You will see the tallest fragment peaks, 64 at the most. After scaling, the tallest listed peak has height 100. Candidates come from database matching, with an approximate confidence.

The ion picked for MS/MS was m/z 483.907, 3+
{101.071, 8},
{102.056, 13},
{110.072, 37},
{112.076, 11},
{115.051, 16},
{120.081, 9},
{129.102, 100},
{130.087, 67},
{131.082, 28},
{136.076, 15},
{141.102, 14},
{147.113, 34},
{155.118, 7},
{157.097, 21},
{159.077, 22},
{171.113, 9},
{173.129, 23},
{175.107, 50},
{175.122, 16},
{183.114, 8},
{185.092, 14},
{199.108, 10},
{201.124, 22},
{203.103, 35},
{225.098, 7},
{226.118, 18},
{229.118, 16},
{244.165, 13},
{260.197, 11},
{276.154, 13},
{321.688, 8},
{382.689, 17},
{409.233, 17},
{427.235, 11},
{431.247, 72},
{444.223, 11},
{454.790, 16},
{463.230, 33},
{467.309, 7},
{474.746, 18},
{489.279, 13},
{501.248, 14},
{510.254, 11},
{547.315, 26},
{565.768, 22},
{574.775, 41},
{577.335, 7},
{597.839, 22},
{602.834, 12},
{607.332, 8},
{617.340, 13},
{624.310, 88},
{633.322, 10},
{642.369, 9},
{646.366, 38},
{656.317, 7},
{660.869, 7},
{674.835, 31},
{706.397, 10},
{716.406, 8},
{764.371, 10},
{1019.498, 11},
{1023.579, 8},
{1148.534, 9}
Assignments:
102.056  imm E
175.107  a2
185.092  b2-H2O
203.103  b2
276.154  y2
501.248  y7-H2O++
510.254  y7++
565.768  y8-H2O++
574.775  y8++
624.310  y9++
633.322  y4
674.835  y10++
1019.498  y7
1148.534  y8
Proposed sequence: TTVEEEKK(+114.04)DKE, 0.80; TTVEEEKKDK(+114.04)E, 0.20

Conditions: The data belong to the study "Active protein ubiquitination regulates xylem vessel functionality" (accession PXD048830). The biological material was derived from Arabidopsis thaliana. Urea lysis, filter-aided trypsin digestion, K-ε-GG immunoaffinity enrichment of ubiquitinated peptides, label-free; EASY-nLC 1200 C18 115 min gradient, Q Exactive Plus, data-dependent TOP15. Experimental condition: material: seedling; treatment: dexamethasone (DEX); dose: 10 uM; time: 6 h; medium: Murashige and Skoog medium; extract: ubiquitin remnant (K-ε-GG) peptide immunoprecipitation. Digest: trypsin. Instrument: Q Exactive Plus; fragmentation: HCD.